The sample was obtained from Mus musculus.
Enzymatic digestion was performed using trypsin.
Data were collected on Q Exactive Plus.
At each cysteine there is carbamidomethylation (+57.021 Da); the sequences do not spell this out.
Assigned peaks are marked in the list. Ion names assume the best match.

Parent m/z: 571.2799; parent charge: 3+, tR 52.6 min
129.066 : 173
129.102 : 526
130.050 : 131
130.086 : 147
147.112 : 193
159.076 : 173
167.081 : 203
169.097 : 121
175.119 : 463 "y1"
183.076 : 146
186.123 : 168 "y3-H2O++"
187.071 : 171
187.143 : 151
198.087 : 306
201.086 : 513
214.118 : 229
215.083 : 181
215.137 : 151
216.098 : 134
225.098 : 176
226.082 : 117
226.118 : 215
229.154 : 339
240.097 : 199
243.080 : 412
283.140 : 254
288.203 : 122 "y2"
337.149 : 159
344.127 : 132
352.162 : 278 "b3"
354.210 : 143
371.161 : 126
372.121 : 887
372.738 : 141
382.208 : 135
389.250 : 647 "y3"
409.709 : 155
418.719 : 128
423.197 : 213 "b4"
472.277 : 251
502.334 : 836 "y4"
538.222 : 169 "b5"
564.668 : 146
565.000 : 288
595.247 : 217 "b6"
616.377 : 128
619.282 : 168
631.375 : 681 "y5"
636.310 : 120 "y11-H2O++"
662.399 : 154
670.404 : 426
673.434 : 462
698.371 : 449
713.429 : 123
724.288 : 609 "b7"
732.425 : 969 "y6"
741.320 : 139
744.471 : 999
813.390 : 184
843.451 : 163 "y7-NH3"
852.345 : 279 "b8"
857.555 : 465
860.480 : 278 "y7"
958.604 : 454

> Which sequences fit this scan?
VDHAN[Deamidated]GEQQTEITLR
Confidence: 0.98

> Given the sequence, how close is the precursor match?
Error +0.3 ppm vs. calculated m/z 571.2797.